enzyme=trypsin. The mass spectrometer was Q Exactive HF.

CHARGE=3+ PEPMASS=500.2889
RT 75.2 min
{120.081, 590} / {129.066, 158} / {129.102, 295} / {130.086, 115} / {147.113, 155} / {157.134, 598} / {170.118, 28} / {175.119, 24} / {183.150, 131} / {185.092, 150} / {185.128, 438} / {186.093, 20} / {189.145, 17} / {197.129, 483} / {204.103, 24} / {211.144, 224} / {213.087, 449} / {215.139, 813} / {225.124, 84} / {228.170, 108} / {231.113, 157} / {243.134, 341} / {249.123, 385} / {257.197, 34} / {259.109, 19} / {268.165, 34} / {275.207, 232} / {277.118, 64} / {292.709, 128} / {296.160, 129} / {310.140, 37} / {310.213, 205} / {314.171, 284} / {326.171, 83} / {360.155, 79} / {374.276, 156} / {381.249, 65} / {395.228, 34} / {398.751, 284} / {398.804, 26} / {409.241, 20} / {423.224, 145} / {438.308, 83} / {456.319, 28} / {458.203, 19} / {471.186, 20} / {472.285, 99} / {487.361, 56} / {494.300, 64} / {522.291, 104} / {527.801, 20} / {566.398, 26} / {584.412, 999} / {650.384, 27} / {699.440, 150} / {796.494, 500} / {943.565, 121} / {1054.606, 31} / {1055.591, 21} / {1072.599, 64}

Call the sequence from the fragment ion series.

Precursor (3+) at m/z 500.2889: neutral mass 1497.845 Da.

Reading from the C-terminal end, the y series starts at water plus a proton (19.018):
y1 147.113: +128.095 = K
y2 275.207: +128.094 = K
y3 374.276: +99.069 = V
y4 487.361: +113.085 = L/I
y5 584.412: +97.051 = P
y6 699.440: +115.028 = D
y7 796.494: +97.054 = P
y8 943.565: +147.071 = F
y9 1072.599: +129.034 = E
From the end of the y ladder to the whole peptide (MH+): 426.25 = a gap (residues unknown)

Stepping through the b ions from the N-terminus, beginning from a proton (1.007):
b2 243.134: +242.127 = a gap that could be E + L/I, or K + N
b3 314.171: +71.037 = A

Joining the ladders at b 314.171 and y 1072.599: 113.09 = L/I

These singly charged ions give only part of the sequence: <242.127>ALEFPDPLVKK. Mass does not tell L from I, so L stands for either.

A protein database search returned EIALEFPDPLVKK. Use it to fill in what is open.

242.127: EI, 242.127 by calculation
Whole peptide: calculated 1497.844 Da, measured 1497.845.

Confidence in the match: almost certain
Peak annotations: 120.08 -> immonium F, 129.10 -> y1-H2O, 130.09 -> y1-NH3, 147.11 -> y1, 157.13 -> internal IA-CO, 183.15 -> internal PL-CO, 185.09 -> internal PD-CO, 185.13 -> internal IA, 211.14 -> internal PL, 213.09 -> internal PD, 215.14 -> a2, 225.12 -> b2-H2O, 228.17 -> internal VK, 243.13 -> b2, 249.12 -> internal EF-CO, 257.20 -> y2-H2O, 259.11 -> internal EF-H2O, 275.21 -> y2, 277.12 -> internal EF, 292.71 -> y5^2, 296.16 -> b3-H2O, 310.14 -> internal PDP, 310.21 -> internal PLV, 314.17 -> b3, 326.17 -> internal DPL, 360.16 -> internal FPD, 374.28 -> y3, 398.75 -> y7^2, 409.24 -> b4-H2O, 423.22 -> internal PDPL, 438.31 -> internal PLVK, 472.29 -> y8^2, 487.36 -> y4, 522.29 -> internal PDPLV, 527.80 -> y9-H2O^2, 584.41 -> y5, 650.38 -> internal PDPLVK, 699.44 -> y6, 796.49 -> y7, 943.57 -> y8, 1072.60 -> y9